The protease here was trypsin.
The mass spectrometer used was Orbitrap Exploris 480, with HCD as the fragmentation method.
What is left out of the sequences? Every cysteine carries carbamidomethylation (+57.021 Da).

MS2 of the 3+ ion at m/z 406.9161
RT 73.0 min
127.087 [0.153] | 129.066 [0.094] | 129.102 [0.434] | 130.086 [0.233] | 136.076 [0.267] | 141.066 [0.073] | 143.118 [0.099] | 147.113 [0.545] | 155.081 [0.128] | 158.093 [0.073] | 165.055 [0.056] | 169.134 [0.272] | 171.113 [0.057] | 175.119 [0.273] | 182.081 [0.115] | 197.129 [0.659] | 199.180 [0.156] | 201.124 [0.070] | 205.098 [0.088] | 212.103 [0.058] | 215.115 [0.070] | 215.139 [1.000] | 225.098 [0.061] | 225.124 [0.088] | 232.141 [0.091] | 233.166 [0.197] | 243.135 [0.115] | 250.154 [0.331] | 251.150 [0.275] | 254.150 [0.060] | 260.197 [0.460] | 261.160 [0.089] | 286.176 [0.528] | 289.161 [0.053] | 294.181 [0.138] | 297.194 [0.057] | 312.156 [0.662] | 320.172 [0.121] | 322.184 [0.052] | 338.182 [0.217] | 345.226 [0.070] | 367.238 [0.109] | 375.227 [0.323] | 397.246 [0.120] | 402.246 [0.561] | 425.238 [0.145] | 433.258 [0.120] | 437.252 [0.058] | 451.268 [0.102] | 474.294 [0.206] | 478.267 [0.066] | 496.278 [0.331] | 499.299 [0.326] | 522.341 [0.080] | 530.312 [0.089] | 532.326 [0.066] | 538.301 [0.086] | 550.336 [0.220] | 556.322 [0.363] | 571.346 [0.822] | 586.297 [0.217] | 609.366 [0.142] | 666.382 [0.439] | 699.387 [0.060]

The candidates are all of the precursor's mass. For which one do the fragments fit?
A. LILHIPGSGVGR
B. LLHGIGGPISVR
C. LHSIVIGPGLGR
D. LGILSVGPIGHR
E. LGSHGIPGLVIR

Result: C, LHSIVIGPGLGR. Looking at matched b and y ions, we get 2 for A, 3 for B, 11 for C, 2 for D and 2 for E.

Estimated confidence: secure
Fragment assignments:
158.093,y1-NH3
175.119,y1
212.103,int GPG
215.115,y2-NH3
232.141,y2
250.154,y5 2+
251.150,b2
320.172,b3-H2O
338.182,b3
345.226,y3
402.246,y4
433.258,b4-H2O
437.252,int HSIV
451.268,b4
499.299,y5
522.341,a5
532.326,b5-H2O
550.336,b5
556.322,y6